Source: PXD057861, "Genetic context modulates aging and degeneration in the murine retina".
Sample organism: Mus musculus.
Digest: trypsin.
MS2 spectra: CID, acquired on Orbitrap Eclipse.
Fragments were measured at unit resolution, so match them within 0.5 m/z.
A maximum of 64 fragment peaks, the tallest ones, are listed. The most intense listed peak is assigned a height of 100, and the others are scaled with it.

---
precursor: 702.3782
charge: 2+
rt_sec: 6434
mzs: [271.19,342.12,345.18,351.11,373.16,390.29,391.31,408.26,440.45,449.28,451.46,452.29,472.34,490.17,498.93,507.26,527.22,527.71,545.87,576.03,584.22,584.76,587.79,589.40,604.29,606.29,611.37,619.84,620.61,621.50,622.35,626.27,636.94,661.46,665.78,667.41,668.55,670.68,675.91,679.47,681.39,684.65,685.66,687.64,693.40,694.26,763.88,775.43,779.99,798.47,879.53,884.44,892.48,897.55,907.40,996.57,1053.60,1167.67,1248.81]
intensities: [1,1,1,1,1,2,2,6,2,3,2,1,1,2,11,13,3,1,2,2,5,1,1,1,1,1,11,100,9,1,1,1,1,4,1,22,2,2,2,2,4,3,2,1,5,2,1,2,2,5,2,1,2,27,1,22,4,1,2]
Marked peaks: b6 at 897.55, b7 at 996.57, y5 at 507.26, y4 at 408.26, p-H2O++ at 693.40, b5 at 798.47, b8 at 1053.60, y5-NH3 at 490.17, b6-H2O at 879.53
Sequences that fit:
  (+304.21)-FSSATVVGNAF (almost certain, 99%)
Explained intensity: 27%; Cleavages seen: 4 of 10; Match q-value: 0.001; Protein: Grifin (Grifin, Q9D1U0); Residues: 51-61; Taxon: Mus musculus; Cleavage: one end was not made by the enzyme; Stretches of unproven order: F1-T5, N9-F11